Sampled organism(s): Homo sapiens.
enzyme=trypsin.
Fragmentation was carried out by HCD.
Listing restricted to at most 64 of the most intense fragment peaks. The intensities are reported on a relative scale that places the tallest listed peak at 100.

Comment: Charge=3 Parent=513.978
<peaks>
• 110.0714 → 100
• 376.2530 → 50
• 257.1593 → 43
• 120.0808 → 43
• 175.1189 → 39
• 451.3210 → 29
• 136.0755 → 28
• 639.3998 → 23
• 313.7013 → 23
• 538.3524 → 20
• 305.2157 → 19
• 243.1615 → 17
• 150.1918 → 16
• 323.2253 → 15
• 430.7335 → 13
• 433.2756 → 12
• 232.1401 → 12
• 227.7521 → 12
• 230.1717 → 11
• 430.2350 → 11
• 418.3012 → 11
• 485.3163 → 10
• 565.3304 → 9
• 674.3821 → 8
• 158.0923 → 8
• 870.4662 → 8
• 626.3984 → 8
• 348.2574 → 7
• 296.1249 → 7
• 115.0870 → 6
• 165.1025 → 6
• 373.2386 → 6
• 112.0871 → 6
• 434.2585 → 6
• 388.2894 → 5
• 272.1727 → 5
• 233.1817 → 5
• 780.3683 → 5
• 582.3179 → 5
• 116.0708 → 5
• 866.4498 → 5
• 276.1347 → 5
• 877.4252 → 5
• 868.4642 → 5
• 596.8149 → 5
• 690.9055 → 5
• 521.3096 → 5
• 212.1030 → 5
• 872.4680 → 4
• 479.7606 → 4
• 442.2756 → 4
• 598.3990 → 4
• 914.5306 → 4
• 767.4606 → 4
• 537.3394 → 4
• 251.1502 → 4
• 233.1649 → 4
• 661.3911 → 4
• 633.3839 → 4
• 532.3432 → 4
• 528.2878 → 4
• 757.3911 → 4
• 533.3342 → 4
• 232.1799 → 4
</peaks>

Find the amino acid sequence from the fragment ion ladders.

Precursor neutral mass is 1538.912 Da (m/z 513.978, charge state 3+).

y ions, from the C-terminus, starting at water plus a proton (19.018):
y1 451.3210: +432.3032 = K(+304.21)
y2 538.3524: +87.0314 = S
y3 639.3998: +101.0474 = T
y4 767.4606: +128.0608 = Q
y5 914.5306: +147.0700 = F
MH+ - last y ion: 625.39 = a stretch of undetermined residues

The b ladder begins at 1.007 (a proton) and is read from the N-terminus:
b1 376.2530: +375.2457 = A with the terminal +304.21
b3 626.3984: +250.1454 = a gap consistent with H + L/I

What the steps support is (tmtpro)-A(250.1454 Da)FQTSK(tmtpro); they leave the rest open.

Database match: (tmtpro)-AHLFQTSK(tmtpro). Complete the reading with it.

The gap of 250.1454 is HL, calculated 250.143.
The peptide's calculated mass is 1538.907 Da.

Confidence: 99%
Peaks accounted for:
imm(H)	110.07
b1+	376.25
b2++	257.16
imm(F)	120.08
y1+	451.32
y3+	639.40
b3++	313.70
y2+	538.35
tag ion	305.22
a2+	485.32
b3+	626.40
a1+	348.26
internal FQ	276.13
a3+	598.40
y5+	914.53
y4+	767.46
internal HL	251.15